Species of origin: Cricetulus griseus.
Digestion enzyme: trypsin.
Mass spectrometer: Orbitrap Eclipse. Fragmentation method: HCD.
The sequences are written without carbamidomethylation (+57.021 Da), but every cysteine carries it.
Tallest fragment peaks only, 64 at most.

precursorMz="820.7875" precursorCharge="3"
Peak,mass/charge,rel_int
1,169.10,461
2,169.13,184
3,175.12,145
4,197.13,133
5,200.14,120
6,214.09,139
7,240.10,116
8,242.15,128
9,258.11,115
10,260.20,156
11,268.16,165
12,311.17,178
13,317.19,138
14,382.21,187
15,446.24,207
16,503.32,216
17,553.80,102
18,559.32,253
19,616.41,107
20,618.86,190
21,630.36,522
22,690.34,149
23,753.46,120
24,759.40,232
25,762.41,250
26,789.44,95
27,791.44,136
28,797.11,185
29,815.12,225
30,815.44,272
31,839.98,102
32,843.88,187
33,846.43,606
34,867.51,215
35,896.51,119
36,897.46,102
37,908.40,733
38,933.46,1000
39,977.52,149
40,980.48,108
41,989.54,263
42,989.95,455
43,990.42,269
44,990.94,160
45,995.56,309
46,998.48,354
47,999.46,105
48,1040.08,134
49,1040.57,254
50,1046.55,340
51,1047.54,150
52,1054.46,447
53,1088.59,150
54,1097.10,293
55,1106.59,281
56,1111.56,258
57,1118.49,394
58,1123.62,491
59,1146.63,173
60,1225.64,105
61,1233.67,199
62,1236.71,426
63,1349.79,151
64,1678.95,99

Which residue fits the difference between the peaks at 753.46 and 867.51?
Measured gap 114.05 versus residue mass 114.04: a match to asparagine (N).

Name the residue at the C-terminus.
Lysine, i.e. K.

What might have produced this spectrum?
APVNTGELTDLLIQQNHIGSVIK
Probability correct: 0.99

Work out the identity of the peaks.
b2 = 169.10; y2 = 260.20; b3 = 268.16; int PVN = 311.17; b4 = 382.21; y5 = 503.32; y10-NH3++ = 553.80; y6 = 616.41; y11++ = 618.86; y7 = 753.46; y22+++ = 797.11; parent-NH3+++ = 815.12; y15++ = 839.98; y8 = 867.51; y16++ = 896.51; b10-H2O = 980.48; y18++ = 989.54; y9 = 995.56; b10 = 998.48; y19++ = 1040.08; y20-NH3++ = 1088.59; y20++ = 1097.10; y10-NH3 = 1106.59; b11 = 1111.56; y10 = 1123.62; y21++ = 1146.63; y11 = 1236.71; y12 = 1349.79; y15 = 1678.95
Probably mixed in: AKVDEFPLCGHMVSDEYEQLSSEALEAAR (4+), giving y1 = 175.12; b2 = 200.14; y3 = 317.19; y4 = 446.24; y5 = 559.32; y6 = 630.36; b6 = 690.34; y7 = 759.40; y8 = 846.43; y9 = 933.46; y10 = 1046.55